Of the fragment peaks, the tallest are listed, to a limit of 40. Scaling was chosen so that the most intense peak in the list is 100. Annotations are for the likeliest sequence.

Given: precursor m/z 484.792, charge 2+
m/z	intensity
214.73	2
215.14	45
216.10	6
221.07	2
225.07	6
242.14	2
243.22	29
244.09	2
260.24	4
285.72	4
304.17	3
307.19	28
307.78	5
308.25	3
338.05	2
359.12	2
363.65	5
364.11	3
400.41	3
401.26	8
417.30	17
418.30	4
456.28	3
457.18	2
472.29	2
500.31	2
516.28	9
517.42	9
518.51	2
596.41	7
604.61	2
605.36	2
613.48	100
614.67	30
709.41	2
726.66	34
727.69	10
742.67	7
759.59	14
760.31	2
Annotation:
- y2 +ER, 304.17
- y3 +L, 417.30
- y4 +V, 516.28
- y5 +P, 613.48
- y5^2+, 307.19
- y6 +L, 726.66
- b2 +EI, 243.22
- y3-17, 400.41
- y5-17, 596.41
- y6-17, 709.41
- b2-18, 225.07
- a2, 215.14
- y3 13C, 418.30
- y5 13C, 614.67
- y6 13C, 727.69
Likeliest peptide: EILPVLER
Confidence: 99%
Not ruled out: none found
Mods: none | Bond coverage: 5 of 7 | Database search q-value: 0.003 | Residues the ladder does not order: E1-I2, E7-R8

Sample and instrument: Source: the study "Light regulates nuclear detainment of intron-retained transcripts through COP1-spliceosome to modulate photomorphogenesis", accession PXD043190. The sample under study is from Arabidopsis thaliana. Sample conditions: genotype: DCS4 overexpression (Flag tag); treatment: immunoprecipitation bait DCS4 (Flag tag). Protease used: trypsin. Tandem mass spectra were obtained on Orbitrap Fusion by means of HCD fragmentation. Fragment masses are of low resolution, good to about 0.5 m/z.